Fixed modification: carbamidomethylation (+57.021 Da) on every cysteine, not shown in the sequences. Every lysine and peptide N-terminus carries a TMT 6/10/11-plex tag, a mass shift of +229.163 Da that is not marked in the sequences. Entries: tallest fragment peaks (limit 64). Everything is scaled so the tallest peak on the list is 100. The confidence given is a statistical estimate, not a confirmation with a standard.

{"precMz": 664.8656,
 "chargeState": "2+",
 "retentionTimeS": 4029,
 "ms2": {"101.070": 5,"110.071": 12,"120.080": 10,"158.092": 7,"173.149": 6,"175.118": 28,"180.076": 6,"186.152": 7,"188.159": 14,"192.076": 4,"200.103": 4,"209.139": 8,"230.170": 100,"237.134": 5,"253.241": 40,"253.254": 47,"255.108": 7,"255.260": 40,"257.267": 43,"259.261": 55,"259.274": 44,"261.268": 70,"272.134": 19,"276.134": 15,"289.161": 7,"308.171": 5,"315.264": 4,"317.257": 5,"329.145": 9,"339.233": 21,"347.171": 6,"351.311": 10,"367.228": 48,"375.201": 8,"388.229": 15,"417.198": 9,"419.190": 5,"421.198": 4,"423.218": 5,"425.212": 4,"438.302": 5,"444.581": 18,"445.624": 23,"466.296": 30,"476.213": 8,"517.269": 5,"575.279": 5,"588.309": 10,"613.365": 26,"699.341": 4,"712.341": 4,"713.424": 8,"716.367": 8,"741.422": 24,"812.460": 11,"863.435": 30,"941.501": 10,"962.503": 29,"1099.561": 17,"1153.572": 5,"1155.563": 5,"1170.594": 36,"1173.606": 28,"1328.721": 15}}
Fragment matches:
* 175.118 = y1 +R
* 289.161 = y2 +N
* 388.229 = y3 +V
* 517.269 = y4 +E
* 588.309 = y5 +A
* 716.367 = y6 +Q
* 863.435 = y7 +F
* 962.503 = y8 +V
* 367.228 = b1 +H
* 466.296 = b2 +V
* 613.365 = b3 +F
* 741.422 = b4 +Q
* 812.460 = b5 +A
* 941.501 = b6 +E
* 158.092 = y1-NH3
* 272.134 = y2-NH3
* 699.341 = y6-NH3
* 423.218 = y7-H2O²⁺
* 339.233 = a1
* 438.302 = a2
* 713.424 = a4
* 1328.721 = precursor
* 329.145 = int QAE
* 347.171 = int FQA
* 375.201 = int VFQ
* 476.213 = int FQAE
* 101.070 = immonium Q
* 110.071 = immonium H
* 120.080 = immonium F
* 230.170 = tag ion
Putative peptide: HVFQAEVNR [almost certain, 99%]
Modified residues: only the fixed ones
Elemental formula: C56[13C]4H94N17[15N]O16
Precursor mass error: -2.5 ppm
Matched intensity: 47%

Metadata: The sample originates from Mytilus galloprovincialis. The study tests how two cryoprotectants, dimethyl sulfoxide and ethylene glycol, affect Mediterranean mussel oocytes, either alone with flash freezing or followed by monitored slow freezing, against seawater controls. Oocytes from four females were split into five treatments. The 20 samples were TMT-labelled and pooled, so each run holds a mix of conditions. Recorded for this sample: material: oocytes; multiplexed conditions: seawater control, DMSO 1.5 M, ethylene glycol 1.5 M, each cryoprotectant with flash freezing or monitored slow freezing; fraction: 5. Enzymatic digestion was performed using trypsin. MS/MS acquired on LTQ Orbitrap Elite.